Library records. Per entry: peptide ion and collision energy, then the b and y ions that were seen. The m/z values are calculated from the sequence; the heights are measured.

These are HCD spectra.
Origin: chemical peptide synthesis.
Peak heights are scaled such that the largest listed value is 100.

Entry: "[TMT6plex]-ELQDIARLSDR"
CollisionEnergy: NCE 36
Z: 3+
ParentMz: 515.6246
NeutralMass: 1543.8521
ions:
- mz: 175.119
  intensity: 66.0
  ann: "y1"
- mz: 290.146
  intensity: 2.0
  ann: "y2"
- mz: 323.685
  intensity: 2.0
  ann: "y5++"
- mz: 359.213
  intensity: 18.0
  ann: "b1"
- mz: 377.178
  intensity: 8.0
  ann: "y3"
- mz: 415.746
  intensity: 100.0
  ann: "y7++"
- mz: 472.297
  intensity: 16.0
  ann: "b2"
- mz: 473.259
  intensity: 2.0
  ann: "y8++"
- mz: 490.262
  intensity: 14.0
  ann: "y4"
- mz: 528.306
  intensity: 6.0
  ann: "b7++"
- mz: 537.289
  intensity: 2.0
  ann: "y9++"
- mz: 584.848
  intensity: 1.0
  ann: "b8++"
- mz: 593.831
  intensity: 10.0
  ann: "y10++"
- mz: 600.355
  intensity: 8.0
  ann: "b3"
- mz: 628.364
  intensity: 3.0
  ann: "b9++"
- mz: 685.878
  intensity: 32.0
  ann: "b10++"
- mz: 715.382
  intensity: 54.0
  ann: "b4"
- mz: 717.400
  intensity: 2.0
  ann: "y6"
- mz: 828.466
  intensity: 3.0
  ann: "b5"
- mz: 899.504
  intensity: 2.0
  ann: "b6"

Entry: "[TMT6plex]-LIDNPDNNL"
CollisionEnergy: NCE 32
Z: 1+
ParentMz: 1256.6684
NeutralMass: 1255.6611
ions:
- mz: 343.254
  intensity: 42.0
  ann: "b1"
- mz: 456.338
  intensity: 25.0
  ann: "b2"
- mz: 571.365
  intensity: 100.0
  ann: "b3"
- mz: 572.267
  intensity: 9.0
  ann: "y5"
- mz: 685.408
  intensity: 55.0
  ann: "b4"
- mz: 782.461
  intensity: 7.0
  ann: "b5"
- mz: 897.488
  intensity: 30.0
  ann: "b6"
- mz: 1011.531
  intensity: 12.0
  ann: "b7"
- mz: 1125.574
  intensity: 10.0
  ann: "b8"

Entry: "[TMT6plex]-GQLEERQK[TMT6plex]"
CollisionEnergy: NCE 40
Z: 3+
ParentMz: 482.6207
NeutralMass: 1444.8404
ions:
- mz: 287.192
  intensity: 9.0
  ann: "b1"
- mz: 330.721
  intensity: 33.0
  ann: "y3++"
- mz: 376.276
  intensity: 74.0
  ann: "y1"
- mz: 395.243
  intensity: 100.0
  ann: "y4++"
- mz: 415.250
  intensity: 43.0
  ann: "b2"
- mz: 459.764
  intensity: 5.0
  ann: "y5++"
- mz: 471.764
  intensity: 11.0
  ann: "b6++"
- mz: 504.334
  intensity: 34.0
  ann: "y2"
- mz: 528.334
  intensity: 35.0
  ann: "b3"
- mz: 657.377
  intensity: 58.0
  ann: "b4"
- mz: 786.419
  intensity: 14.0
  ann: "b5"

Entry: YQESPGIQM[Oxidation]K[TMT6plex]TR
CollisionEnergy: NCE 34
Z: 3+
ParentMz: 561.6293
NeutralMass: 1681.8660
ions:
- mz: 175.119
  intensity: 7.0
  ann: "y1"
- mz: 292.129
  intensity: 34.0
  ann: "b2"
- mz: 390.734
  intensity: 1.0
  ann: "y4++"
- mz: 421.172
  intensity: 6.0
  ann: "b3"
- mz: 454.763
  intensity: 3.0
  ann: "y5++"
- mz: 508.204
  intensity: 1.0
  ann: "b4"
- mz: 511.305
  intensity: 1.0
  ann: "y6++"
- mz: 539.816
  intensity: 6.0
  ann: "y7++"
- mz: 588.342
  intensity: 53.0
  ann: "y8++"
- mz: 631.858
  intensity: 42.0
  ann: "y9++"
- mz: 696.379
  intensity: 100.0
  ann: "y10++"
- mz: 760.409
  intensity: 13.0
  ann: "y11++"

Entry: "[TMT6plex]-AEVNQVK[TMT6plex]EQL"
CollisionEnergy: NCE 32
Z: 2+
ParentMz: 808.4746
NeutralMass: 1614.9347
ions:
- mz: 301.207
  intensity: 32.0
  ann: "b1"
- mz: 430.250
  intensity: 51.0
  ann: "b2"
- mz: 529.318
  intensity: 29.0
  ann: "b3"
- mz: 614.377
  intensity: 58.0
  ann: "b7++"
- mz: 643.361
  intensity: 19.0
  ann: "b4"
- mz: 678.898
  intensity: 91.0
  ann: "b8++"
- mz: 742.927
  intensity: 100.0
  ann: "b9++"
- mz: 746.461
  intensity: 40.0
  ann: "y4"
- mz: 771.420
  intensity: 28.0
  ann: "b5"
- mz: 845.529
  intensity: 17.0
  ann: "y5"
- mz: 870.488
  intensity: 28.0
  ann: "b6"
- mz: 973.588
  intensity: 14.0
  ann: "y6"
- mz: 1087.631
  intensity: 30.0
  ann: "y7"
- mz: 1186.699
  intensity: 20.0
  ann: "y8"
- mz: 1315.742
  intensity: 16.0
  ann: "y9"

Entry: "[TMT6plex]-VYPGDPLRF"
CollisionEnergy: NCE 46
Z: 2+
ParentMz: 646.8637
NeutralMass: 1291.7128
ions:
- mz: 166.086
  intensity: 1.0
  ann: "y1"
- mz: 322.187
  intensity: 7.0
  ann: "y2"
- mz: 329.239
  intensity: 59.0
  ann: "b1"
- mz: 401.216
  intensity: 2.0
  ann: "y7++"
- mz: 435.271
  intensity: 3.0
  ann: "y3"
- mz: 492.302
  intensity: 40.0
  ann: "b2"
- mz: 532.324
  intensity: 100.0
  ann: "y4"
- mz: 589.355
  intensity: 1.0
  ann: "b3"
- mz: 646.376
  intensity: 8.0
  ann: "b4"
- mz: 761.403
  intensity: 42.0
  ann: "b5"
- mz: 801.425
  intensity: 3.0
  ann: "y7"
- mz: 964.489
  intensity: 2.0
  ann: "y8"

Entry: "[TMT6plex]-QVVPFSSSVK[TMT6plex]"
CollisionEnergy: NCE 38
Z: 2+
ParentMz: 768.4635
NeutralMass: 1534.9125
ions:
- mz: 358.229
  intensity: 84.0
  ann: "b1"
- mz: 376.276
  intensity: 40.0
  ann: "y1"
- mz: 457.297
  intensity: 100.0
  ann: "b2"
- mz: 475.344
  intensity: 10.0
  ann: "y2"
- mz: 490.784
  intensity: 2.0
  ann: "y7++"
- mz: 556.366
  intensity: 69.0
  ann: "b3"
- mz: 562.376
  intensity: 11.0
  ann: "y3"
- mz: 649.408
  intensity: 10.0
  ann: "y4"
- mz: 736.440
  intensity: 12.0
  ann: "y5"
- mz: 800.487
  intensity: 3.0
  ann: "b5"
- mz: 883.509
  intensity: 4.0
  ann: "y6"
- mz: 887.519
  intensity: 2.0
  ann: "b6"
- mz: 974.551
  intensity: 1.0
  ann: "b7"
- mz: 980.561
  intensity: 54.0
  ann: "y7"
- mz: 1061.583
  intensity: 3.0
  ann: "b8"
- mz: 1079.630
  intensity: 9.0
  ann: "y8"
- mz: 1160.651
  intensity: 1.0
  ann: "b9"
- mz: 1178.698
  intensity: 4.0
  ann: "y9"

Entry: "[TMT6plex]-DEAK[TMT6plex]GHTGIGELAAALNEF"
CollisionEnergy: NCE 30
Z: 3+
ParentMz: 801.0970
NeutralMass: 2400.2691
ions:
- mz: 166.086
  intensity: 4.7
  ann: "y1"
- mz: 295.129
  intensity: 3.5
  ann: "y2"
- mz: 345.197
  intensity: 3.5
  ann: "b1"
- mz: 409.172
  intensity: 8.1
  ann: "y3"
- mz: 548.811
  intensity: 9.3
  ann: "b6++"
- mz: 599.335
  intensity: 5.8
  ann: "b7++"
- mz: 627.846
  intensity: 7.0
  ann: "b8++"
- mz: 684.388
  intensity: 17.4
  ann: "b9++"
- mz: 712.899
  intensity: 5.8
  ann: "b10++"
- mz: 777.420
  intensity: 39.6
  ann: "b11++"
- mz: 833.962
  intensity: 34.9
  ann: "b12++"
- mz: 869.480
  intensity: 59.3
  ann: "b13++"
- mz: 904.999
  intensity: 84.9
  ann: "b14++"
- mz: 940.518
  intensity: 100.0
  ann: "b15++"
- mz: 997.060
  intensity: 25.6
  ann: "b16++"
- mz: 1054.081
  intensity: 15.1
  ann: "b17++"

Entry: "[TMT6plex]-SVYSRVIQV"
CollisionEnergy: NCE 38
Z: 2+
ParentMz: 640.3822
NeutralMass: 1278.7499
ions:
- mz: 118.086
  intensity: 5.3
  ann: "y1"
- mz: 246.145
  intensity: 26.3
  ann: "y2"
- mz: 317.202
  intensity: 52.6
  ann: "b1"
- mz: 411.737
  intensity: 100.0
  ann: "b5++"
- mz: 416.271
  intensity: 48.7
  ann: "b2"
- mz: 461.271
  intensity: 31.6
  ann: "b6++"
- mz: 517.813
  intensity: 43.4
  ann: "b7++"
- mz: 579.334
  intensity: 63.1
  ann: "b3"
- mz: 581.843
  intensity: 77.6
  ann: "b8++"
- mz: 614.398
  intensity: 7.9
  ann: "y5"
- mz: 666.366
  intensity: 18.4
  ann: "b4"
- mz: 701.430
  intensity: 13.2
  ann: "y6"
- mz: 822.467
  intensity: 6.6
  ann: "b5"
- mz: 864.494
  intensity: 44.7
  ann: "y7"
- mz: 921.536
  intensity: 5.3
  ann: "b6"
- mz: 963.562
  intensity: 39.5
  ann: "y8"
- mz: 1034.620
  intensity: 7.9
  ann: "b7"

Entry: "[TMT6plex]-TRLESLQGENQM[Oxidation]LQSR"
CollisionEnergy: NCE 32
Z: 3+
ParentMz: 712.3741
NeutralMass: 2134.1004
ions:
- mz: 175.119
  intensity: 25.0
  ann: "y1"
- mz: 262.151
  intensity: 25.0
  ann: "y2"
- mz: 365.226
  intensity: 25.0
  ann: "b4++"
- mz: 408.742
  intensity: 25.0
  ann: "b5++"
- mz: 503.294
  intensity: 25.0
  ann: "y4"
- mz: 529.314
  intensity: 100.0
  ann: "b7++"
- mz: 557.825
  intensity: 25.0
  ann: "b8++"
- mz: 622.346
  intensity: 75.0
  ann: "b9++"
- mz: 679.367
  intensity: 50.0
  ann: "b10++"
- mz: 743.397
  intensity: 50.0
  ann: "b11++"
- mz: 816.914
  intensity: 25.0
  ann: "b12++"

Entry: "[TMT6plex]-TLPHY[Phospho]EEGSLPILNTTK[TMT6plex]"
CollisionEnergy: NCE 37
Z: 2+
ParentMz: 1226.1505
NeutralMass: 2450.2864
ions:
- mz: 331.218
  intensity: 85.0
  ann: "b1"
- mz: 376.276
  intensity: 44.0
  ann: "y1"
- mz: 444.302
  intensity: 100.0
  ann: "b2"
- mz: 477.323
  intensity: 24.0
  ann: "y2"
- mz: 578.371
  intensity: 28.0
  ann: "y3"
- mz: 662.295
  intensity: 4.0
  ann: "b9++"
- mz: 678.414
  intensity: 22.0
  ann: "b4"
- mz: 692.414
  intensity: 41.0
  ann: "y4"
- mz: 805.498
  intensity: 33.0
  ann: "y5"
- mz: 955.977
  intensity: 6.0
  ann: "y14++"
- mz: 1004.503
  intensity: 12.0
  ann: "y15++"
- mz: 1015.635
  intensity: 92.0
  ann: "y7"
- mz: 1050.486
  intensity: 9.0
  ann: "b6"
- mz: 1179.528
  intensity: 9.0
  ann: "b7"
- mz: 1272.772
  intensity: 12.0
  ann: "y10"
- mz: 1401.815
  intensity: 7.0
  ann: "y11"
- mz: 1436.666
  intensity: 6.0
  ann: "b10"